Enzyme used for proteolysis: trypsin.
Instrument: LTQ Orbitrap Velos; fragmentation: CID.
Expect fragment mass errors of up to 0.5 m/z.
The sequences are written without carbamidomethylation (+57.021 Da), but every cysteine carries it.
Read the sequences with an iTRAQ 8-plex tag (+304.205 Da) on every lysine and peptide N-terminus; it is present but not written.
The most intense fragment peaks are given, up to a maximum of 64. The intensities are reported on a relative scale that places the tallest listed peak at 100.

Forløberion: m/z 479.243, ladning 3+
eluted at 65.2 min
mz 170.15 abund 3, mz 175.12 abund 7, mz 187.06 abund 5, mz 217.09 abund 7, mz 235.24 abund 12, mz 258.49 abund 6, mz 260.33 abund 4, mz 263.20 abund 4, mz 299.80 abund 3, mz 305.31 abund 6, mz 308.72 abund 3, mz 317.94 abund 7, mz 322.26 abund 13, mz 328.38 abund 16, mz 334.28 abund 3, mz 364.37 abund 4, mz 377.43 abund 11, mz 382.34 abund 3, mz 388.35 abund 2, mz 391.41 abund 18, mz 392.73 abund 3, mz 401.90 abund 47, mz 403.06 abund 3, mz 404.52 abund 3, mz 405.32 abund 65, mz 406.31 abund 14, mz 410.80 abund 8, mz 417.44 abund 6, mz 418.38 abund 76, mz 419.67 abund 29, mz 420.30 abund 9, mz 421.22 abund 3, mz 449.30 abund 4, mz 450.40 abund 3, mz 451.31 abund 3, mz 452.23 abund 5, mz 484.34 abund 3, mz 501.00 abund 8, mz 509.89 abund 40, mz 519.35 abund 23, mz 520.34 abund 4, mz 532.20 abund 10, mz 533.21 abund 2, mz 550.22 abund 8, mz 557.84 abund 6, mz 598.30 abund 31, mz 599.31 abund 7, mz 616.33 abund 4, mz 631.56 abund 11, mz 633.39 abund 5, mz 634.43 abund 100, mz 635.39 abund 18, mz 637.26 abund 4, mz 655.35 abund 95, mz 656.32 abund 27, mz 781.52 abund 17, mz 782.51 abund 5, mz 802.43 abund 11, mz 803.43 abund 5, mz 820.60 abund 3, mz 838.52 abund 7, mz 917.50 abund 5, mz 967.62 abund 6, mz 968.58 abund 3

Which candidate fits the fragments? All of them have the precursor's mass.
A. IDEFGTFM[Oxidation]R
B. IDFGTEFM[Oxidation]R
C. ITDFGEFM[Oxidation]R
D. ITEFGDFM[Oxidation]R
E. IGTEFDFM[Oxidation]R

Answer: C (ITDFGEFM[Oxidation]R). Matched b and y ions per candidate: 8 for A, 11 for B, 17 for C, 8 for D and 6 for E.

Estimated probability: 99%
Identified fragments:
b3 634.43
y5 655.35
b1 418.38
y6 2+ 401.90
y8 2+ 509.89
y4 598.30
b5 2+ 419.67
y5 isotope 656.32
b2 519.35
b4 2+ 391.41
b3 isotope 635.39
b4 781.52
y5 2+ 328.38
y2 322.26
y3 2+ 235.24
y6 802.43
b8 2+ 631.56
y8-H2O 2+ 501.00
b5 838.52
y1 175.12
y4 isotope 599.31
b7 2+ 557.84
b6 967.62
y3-NH3 452.23
b4 isotope 782.51
y6 isotope 803.43
y7 917.50
b2 isotope 520.34
b6 2+ 484.34
y4 2+ 299.80
b6 isotope 968.58